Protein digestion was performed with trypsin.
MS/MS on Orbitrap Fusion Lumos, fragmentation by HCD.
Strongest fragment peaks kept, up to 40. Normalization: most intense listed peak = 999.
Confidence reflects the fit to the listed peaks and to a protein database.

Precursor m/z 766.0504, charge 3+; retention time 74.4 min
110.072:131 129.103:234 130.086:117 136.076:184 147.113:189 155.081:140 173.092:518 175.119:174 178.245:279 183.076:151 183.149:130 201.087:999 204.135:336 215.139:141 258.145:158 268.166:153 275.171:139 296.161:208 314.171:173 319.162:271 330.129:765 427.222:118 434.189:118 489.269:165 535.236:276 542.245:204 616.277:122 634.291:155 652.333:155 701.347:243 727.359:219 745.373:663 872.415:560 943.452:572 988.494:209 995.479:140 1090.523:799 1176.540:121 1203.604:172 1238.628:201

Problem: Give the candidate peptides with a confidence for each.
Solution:
1) EAIALMEHYHISGVPITDN[Deamidated]GK, probability 0.99

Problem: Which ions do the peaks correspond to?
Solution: [(110.072, "immonium H"), (129.103, "y1-H2O"), (130.086, "y1-NH3"), (136.076, "immonium Y"), (147.113, "y1"), (173.092, "a2"), (183.076, "b2-H2O"), (201.087, "b2"), (204.135, "y2"), (215.139, "internal-IT"), (258.145, "internal-ISG"), (296.161, "b3-H2O"), (314.171, "b3"), (319.162, "y3"), (427.222, "internal-PITD"), (434.189, "y4"), (535.236, "y5"), (542.245, "internal-PITDN[Deamidated]"), (727.359, "y7-H2O"), (745.373, "y7"), (988.494, "y10"), (1238.628, "y12")]

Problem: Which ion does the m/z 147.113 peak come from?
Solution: Ion y1 is the peak at m/z 147.113: the last residue (K), charge 1+.

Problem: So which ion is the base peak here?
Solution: m/z 201.087 is identified as b2, representing the first 2 residues (EA), charge 1+.

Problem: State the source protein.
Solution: Inosine-5'-monophosphate dehydrogenase (guaB, Q2RJG7), residues 110 to 130 (not unique: other genes encoding it, 2).

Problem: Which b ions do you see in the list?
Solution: b2 and b3.